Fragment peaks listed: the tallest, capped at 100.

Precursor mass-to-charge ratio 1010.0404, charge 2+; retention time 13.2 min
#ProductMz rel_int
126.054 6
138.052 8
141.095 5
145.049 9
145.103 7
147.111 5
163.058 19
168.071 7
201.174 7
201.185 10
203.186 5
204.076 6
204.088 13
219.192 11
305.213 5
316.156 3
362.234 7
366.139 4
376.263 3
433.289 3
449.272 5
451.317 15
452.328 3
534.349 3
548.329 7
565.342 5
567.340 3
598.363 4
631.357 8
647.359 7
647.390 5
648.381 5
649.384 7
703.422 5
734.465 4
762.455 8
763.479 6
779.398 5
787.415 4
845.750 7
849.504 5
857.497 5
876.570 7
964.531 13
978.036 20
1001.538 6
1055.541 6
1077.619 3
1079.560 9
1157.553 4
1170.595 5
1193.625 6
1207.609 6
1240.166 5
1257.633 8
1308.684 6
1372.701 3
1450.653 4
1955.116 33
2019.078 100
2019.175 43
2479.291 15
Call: [iTRAQ8plex]-GSVTISN[Deamidated]DGATIM[Oxidation]K[iTRAQ8plex] - almost certain
Modifications: an iTRAQ 8-plex tag on the N-terminus, deamidation on N7, oxidation on M13 and an iTRAQ 8-plex tag on K14
Theoretical neutral mass: 2018.0815 Da
Bonds covered: 12 of 13
Precursor neutral mass: 2018.066 Da
Order taken from the database: G9-A10
Peak annotations: y1 = 451.317, y2 = 598.363, y8 = 1170.595, y9 = 1257.633, b1 = 362.234, b2 = 449.272, b3 = 548.329, b4 = 649.384, b5 = 762.455, b6 = 849.504, b7 = 964.531, b8 = 1079.560, b10 = 1207.609, b11 = 1308.684, precursor-NH3++ = 1001.538, tag ion = 305.213

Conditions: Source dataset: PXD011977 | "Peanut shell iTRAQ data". In terms of species, the sample is from Arachis hypogaea. Experimental condition: run type: fraction series; material: shell; extract: high-pH reversed-phase peptide fraction; itraq channels: mixed treatment conditions. Enzyme: trypsin. Measured on TripleTOF 5600.